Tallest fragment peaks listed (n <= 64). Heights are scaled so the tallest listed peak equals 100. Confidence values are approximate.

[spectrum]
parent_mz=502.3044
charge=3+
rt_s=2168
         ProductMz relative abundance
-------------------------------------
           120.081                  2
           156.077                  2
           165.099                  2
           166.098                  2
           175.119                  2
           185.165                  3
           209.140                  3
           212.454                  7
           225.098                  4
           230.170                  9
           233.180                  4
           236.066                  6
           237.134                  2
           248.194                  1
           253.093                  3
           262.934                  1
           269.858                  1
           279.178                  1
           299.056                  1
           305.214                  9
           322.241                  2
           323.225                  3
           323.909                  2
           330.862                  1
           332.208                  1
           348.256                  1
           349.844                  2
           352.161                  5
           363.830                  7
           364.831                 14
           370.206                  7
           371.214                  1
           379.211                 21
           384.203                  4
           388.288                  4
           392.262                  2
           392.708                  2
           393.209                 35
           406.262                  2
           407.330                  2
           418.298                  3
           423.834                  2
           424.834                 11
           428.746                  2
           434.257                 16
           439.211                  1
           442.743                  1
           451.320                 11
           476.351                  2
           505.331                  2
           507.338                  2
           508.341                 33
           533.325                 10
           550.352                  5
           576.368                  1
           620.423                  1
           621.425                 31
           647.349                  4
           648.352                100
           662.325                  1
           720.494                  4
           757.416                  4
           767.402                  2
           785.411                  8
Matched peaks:
451.320: y1
508.341: y2
621.425: y3
720.494: y4
434.257: b1
533.325: b2
648.352: b3
785.411: b4
393.209: b4²⁺
442.743: b5²⁺
767.402: b4-H2O
384.203: b4-H2O²⁺
406.262: a1
505.331: a2
757.416: a4
209.140: int(HV-CO)
225.098: int(DH-CO)
237.134: int(HV)
253.093: int(DH)
352.161: int(VDH)
305.214: intact tag
Possible peptides:
#1 (tmtpro)-EVDHVLGK(tmtpro) [99%]
Mods: a TMTpro tag on the N-terminus and a TMTpro tag on K8; Elemental formula: C55[13C]14H115N13[15N]4O19; Calculated monoisotopic mass: 1503.8906 Da; Intensity explained: 66%; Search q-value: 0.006; Source protein: Cytochrome P450 20A1 (Cyp20a1, Q6P7D4); Protein's organism: Rattus norvegicus; Measured neutral mass: 1503.891 Da

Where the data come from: The sample was taken from Rattus norvegicus. Peptides were produced with trypsin as the protease. The instrument was Orbitrap Fusion, and the fragmentation method was HCD.